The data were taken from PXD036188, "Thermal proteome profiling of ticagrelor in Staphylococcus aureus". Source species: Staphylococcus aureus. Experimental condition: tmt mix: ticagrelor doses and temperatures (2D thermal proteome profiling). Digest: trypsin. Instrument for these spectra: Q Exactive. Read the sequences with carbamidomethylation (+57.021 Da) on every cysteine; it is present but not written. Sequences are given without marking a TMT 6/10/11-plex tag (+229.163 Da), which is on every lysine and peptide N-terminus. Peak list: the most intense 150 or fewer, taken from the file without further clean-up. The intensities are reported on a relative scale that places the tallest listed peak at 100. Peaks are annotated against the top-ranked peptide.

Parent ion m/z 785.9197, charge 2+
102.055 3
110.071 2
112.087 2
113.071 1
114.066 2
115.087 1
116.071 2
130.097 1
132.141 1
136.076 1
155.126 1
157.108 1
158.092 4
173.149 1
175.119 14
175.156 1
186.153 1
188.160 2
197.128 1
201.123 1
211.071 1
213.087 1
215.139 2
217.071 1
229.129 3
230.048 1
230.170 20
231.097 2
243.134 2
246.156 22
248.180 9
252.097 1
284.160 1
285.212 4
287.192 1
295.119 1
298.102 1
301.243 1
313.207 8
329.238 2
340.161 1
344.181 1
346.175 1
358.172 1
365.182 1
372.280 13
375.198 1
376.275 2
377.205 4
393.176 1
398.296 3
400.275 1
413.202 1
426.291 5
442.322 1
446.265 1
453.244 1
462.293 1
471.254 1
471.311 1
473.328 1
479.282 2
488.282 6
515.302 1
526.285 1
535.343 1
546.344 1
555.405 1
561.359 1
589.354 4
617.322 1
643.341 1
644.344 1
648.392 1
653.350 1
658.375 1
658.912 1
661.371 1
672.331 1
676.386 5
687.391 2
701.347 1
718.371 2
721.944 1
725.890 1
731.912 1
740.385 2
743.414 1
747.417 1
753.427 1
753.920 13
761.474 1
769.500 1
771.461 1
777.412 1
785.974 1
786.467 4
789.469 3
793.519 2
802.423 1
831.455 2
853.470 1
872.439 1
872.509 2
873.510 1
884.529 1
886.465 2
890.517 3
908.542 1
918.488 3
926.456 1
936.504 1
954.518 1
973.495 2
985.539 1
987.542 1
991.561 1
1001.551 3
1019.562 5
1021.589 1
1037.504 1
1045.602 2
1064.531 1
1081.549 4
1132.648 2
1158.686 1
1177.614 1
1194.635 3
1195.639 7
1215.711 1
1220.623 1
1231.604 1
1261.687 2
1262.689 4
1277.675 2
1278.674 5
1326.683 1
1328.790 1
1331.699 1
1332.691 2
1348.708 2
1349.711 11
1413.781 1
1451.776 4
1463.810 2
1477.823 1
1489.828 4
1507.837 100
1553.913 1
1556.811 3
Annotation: y1 = 175.119, y2 = 246.156, y3 = 375.198, y4 = 488.282, y5 = 617.322, y6 = 718.371, y7 = 831.455, y8 = 918.488, y9 = 1081.549, y10 = 1194.635, b1 = 377.205, b3 = 653.350, b4 = 740.385, b5 = 853.470, b6 = 954.518, y1-18 = 157.108, y1-17 = 158.092, y2-17 = 229.129, y3-17 = 358.172, y4-17 = 471.254, y6-17 = 701.347, y9-17 = 1064.531, y10-17 = 1177.614, b2-64 = 426.291, b3-64 = 589.354, b4-64 = 676.386, b5-64 = 789.469, b6-64 = 890.517, b6-18 = 936.504, b7-64 = 1019.562, b8-64 = 1132.648, b9-64 = 1261.687, a2 = 462.293, prec-64^2 = 753.920, prec-17^2 = 777.412, imm(E) = 102.055, imm(R-17) = 112.087, imm(Y) = 136.076, tag ion = 230.170
Rank 1: M(ox)IYSITEIEAR (secure, 99%)
Modifications: oxidation on M1 | Elemental formula: C66[13C]4H116N15[15N]O22S | Precursor mass error: -1.7 ppm | Explained intensity: 35% | Neutral mass: 1569.825 Da | Order taken from the database: none